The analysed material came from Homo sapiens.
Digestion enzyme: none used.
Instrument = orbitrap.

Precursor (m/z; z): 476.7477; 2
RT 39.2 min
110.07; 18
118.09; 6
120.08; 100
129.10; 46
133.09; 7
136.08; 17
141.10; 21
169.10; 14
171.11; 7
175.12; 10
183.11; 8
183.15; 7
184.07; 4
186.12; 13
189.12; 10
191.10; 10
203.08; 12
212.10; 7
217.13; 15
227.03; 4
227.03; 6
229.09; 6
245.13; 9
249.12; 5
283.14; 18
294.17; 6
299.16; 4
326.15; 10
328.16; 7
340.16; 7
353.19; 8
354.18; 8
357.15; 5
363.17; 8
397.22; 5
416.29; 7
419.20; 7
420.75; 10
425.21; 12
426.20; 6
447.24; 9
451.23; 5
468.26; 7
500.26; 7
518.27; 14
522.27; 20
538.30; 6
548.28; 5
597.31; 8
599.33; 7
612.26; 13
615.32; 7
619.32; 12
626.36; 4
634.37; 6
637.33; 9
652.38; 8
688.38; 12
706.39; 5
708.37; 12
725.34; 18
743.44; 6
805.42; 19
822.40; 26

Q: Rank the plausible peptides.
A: FPANGKFTA 90%; alternatively FPNKQGYV 5%

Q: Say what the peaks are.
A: y2 191.10 | y6 637.33 | y7 708.37 | y8 805.42 | b2 245.13 | b6 615.32 | y6-H2O 619.32 | b6-H2O 597.31 | b6-H2O++ 299.16 | a2 217.13 | int PAN 283.14 | int PANG 340.16 | int NGKF 447.24 | int PANGK 468.26 | F immonium 120.08

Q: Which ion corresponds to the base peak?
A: m/z: 120.08 | Ion: F immonium | Description: the immonium ion of phenylalanine

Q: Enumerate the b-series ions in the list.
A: b2 and b6.